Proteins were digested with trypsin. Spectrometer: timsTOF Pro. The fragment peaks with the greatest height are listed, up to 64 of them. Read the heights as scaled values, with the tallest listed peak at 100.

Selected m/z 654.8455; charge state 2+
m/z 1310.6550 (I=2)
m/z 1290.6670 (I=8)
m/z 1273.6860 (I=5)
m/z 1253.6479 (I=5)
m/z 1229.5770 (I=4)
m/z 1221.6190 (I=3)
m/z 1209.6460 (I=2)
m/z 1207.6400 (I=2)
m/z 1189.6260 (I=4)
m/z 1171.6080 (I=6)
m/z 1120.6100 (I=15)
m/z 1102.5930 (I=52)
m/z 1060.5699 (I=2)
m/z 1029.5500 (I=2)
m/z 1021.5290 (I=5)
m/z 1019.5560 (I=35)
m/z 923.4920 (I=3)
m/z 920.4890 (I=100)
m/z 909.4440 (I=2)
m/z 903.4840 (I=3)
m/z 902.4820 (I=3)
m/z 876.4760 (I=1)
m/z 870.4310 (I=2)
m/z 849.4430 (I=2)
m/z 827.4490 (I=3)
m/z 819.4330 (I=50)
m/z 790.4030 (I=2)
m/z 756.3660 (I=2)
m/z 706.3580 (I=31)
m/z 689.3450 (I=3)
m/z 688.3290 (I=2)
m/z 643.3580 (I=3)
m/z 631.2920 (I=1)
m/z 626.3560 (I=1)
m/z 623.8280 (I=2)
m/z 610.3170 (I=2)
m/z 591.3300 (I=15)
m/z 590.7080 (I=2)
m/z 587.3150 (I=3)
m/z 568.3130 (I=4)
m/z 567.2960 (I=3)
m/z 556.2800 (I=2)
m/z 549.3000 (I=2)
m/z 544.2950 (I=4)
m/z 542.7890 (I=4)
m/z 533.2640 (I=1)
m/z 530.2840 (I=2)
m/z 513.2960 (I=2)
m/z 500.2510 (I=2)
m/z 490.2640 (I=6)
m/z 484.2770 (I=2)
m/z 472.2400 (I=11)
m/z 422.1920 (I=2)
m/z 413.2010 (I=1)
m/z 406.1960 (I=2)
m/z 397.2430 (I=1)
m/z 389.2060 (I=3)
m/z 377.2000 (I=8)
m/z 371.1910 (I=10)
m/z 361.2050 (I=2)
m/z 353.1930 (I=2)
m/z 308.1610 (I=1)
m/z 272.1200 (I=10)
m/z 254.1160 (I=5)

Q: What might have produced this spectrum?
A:
1) TSTVTLDTLTEK [almost certain]

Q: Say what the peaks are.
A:
272.1200	b3-18
361.2050	a4
371.1910	b4-18
377.2000	y3
389.2060	b4
472.2400	b5-18
591.3300	y5
706.3580	y6
819.4330	y7
902.4820	y8-18
903.4840	y8-18 iso1
920.4890	y8
1019.5560	y9
1102.5930	y10-18
1120.6100	y10
1189.6260	y11-18
1207.6400	y11

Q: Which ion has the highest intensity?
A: Peak at m/z 920.4890, assigned y8: the last 8 residues (TLDTLTEK), charge 1+.

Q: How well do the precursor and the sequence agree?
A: The deviation from the calculated m/z of 654.8483 is -4.3 ppm.

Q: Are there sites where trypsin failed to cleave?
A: There are none.